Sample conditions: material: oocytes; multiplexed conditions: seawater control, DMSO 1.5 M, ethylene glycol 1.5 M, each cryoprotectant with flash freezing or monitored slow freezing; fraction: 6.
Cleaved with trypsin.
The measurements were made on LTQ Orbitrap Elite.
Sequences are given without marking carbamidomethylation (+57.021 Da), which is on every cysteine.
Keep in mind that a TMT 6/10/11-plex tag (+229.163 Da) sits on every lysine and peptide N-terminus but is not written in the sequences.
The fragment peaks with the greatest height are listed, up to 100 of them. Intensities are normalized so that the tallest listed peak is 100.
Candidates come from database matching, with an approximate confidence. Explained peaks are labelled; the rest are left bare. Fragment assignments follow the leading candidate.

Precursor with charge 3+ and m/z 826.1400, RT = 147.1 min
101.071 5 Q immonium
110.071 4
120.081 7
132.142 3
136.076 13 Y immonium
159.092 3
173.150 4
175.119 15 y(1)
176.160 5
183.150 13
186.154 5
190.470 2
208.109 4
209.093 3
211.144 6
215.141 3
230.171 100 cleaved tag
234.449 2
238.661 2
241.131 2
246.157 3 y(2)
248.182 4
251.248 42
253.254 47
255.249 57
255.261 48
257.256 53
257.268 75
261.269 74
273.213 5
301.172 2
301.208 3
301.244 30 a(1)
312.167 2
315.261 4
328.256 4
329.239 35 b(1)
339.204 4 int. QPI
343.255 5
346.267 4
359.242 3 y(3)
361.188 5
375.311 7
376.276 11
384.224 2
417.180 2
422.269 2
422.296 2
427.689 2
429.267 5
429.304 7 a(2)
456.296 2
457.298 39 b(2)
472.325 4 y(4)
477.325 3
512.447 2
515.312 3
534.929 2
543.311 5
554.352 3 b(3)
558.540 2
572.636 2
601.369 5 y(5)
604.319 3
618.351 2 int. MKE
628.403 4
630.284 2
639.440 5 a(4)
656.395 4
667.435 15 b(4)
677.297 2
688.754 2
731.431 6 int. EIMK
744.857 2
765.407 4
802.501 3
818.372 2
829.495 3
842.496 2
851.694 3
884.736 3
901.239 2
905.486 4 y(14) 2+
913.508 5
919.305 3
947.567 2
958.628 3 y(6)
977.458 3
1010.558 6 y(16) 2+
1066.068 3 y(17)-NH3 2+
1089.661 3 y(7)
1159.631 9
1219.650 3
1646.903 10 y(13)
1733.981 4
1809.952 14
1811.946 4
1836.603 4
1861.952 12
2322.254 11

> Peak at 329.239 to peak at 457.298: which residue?
Spacing 128.059 -> glutamine (Q), residue mass 128.059.

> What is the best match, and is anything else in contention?
VQPIYGGSNEIMKELIAR (confidence 99%)

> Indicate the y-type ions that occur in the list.
y1, y2, y3, y4, y5, y6, y7, y13, y14 and y16.

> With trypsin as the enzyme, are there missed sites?
1 found, after K13.

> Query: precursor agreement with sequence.
The calculated m/z is 826.1381, so the error is +2.3 ppm.

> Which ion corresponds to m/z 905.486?
The signal at m/z 905.486 corresponds to y(14) 2+, namely the last 14 residues (YGGSNEIMKELIAR), charge 2+.